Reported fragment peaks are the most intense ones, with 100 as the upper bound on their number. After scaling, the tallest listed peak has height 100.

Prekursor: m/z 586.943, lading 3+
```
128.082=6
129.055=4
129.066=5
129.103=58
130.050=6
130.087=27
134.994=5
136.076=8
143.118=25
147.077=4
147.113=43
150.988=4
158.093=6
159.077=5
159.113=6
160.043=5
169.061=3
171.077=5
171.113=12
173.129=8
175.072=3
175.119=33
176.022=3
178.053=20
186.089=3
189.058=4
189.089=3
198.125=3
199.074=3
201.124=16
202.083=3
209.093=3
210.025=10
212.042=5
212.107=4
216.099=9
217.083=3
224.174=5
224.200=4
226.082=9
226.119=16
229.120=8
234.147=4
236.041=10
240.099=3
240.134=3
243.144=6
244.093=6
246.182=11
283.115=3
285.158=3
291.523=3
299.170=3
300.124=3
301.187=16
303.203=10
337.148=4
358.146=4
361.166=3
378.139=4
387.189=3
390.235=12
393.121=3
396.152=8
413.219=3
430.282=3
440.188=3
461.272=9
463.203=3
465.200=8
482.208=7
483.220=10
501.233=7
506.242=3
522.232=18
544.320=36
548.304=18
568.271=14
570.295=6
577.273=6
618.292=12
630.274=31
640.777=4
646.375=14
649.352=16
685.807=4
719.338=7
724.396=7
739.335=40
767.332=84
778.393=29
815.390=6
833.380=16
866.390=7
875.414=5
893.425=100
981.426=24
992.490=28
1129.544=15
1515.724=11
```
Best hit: (ac)-SNKEEHVDETSASGVK
Match probability: 99%
Runners-up: none found
Mods: acetylation on the N-terminus | Elemental formula: C71H115N21O31 | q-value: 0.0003 | Protein: Bud site selection protein 14 (BUD14, P27637) | Residues: 2-17
Labelled peaks: y1 147.113, y2 246.182, y3 303.203, y4 390.235, y5 461.272, y6 548.304, y7 649.352, y8 778.393, y9 893.425, y10 992.490, y11 1129.544, y14 1515.724, y15 2+ 815.390, b1 130.050, b2 244.093, b4 501.233, b5 630.274, b6 767.332, b8 981.426, y1-H2O 129.103, y1-NH3 130.087, y9-H2O 875.414, y13-NH3 2+ 685.807, b2-H2O 226.082, b4-H2O 483.220, b8-H2O 2+ 482.208, b11-H2O 2+ 640.777, a2 216.099, a6 739.335, int(SA) 159.077, int(TS-H2O) 171.077, int(TS) 189.089, int(NK) 243.144, int(EEH-H2O) 378.139, int(KEE) 387.189, int(EEH) 396.152

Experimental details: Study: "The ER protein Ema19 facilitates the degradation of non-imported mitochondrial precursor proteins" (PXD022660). The study's record names Chlamydomonas reinhardtii and Saccharomyces cerevisiae. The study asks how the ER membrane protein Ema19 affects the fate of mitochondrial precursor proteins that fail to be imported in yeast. Experimental condition: material: cell lysate; medium: full medium with 2% glucose; extract: GFP-Trap co-immunoprecipitation, on-bead tryptic digest. The protease used was trypsin. The data come from Q Exactive HF. Processing: isotope clusters collapsed and converted to charge 1; other peaks left as measured.